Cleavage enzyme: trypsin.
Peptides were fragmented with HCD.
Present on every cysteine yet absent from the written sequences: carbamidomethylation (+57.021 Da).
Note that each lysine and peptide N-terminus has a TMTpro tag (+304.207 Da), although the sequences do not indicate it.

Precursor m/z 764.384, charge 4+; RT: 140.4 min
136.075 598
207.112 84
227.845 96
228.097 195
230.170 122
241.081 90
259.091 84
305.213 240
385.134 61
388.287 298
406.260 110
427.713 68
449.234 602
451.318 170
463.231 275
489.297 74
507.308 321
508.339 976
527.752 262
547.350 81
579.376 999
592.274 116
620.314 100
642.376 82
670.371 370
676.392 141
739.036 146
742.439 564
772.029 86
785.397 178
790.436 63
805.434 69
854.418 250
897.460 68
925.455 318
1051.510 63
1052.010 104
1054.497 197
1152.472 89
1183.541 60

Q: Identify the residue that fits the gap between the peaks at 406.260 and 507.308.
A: Taking the difference yields 101.048, in agreement with threonine (T), residue mass 101.048.

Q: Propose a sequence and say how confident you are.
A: TTYDS[Phospho]AEEENKENLYAGK
Confidence in the match: almost certain

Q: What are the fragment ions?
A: 136.08 [imm(Y)], 241.08 [internal EE-18], 259.09 [internal EE], 305.21 [cleaved tag], 406.26 [b1], 451.32 [y1], 489.30 [b2-18], 507.31 [b2], 508.34 [y2], 547.35 [internal NK], 579.38 [y3], 642.38 [a3], 670.37 [b3], 676.39 [internal ENK], 742.44 [y4], 785.40 [b4], 790.44 [internal NKEN], 805.43 [internal EENK], 854.42 [b5-98], 925.46 [b6-98], 1051.51 [b13-98(2+)], 1052.01 [b13-98(2+) isotope], 1054.50 [b7-98], 1152.47 [b7], 1183.54 [b8-98]

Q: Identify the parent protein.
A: Claspin (CLSPN, Q9HAW4), residues 79 to 96.

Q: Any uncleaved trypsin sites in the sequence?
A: Cleavage did not occur after K11; the total is 1.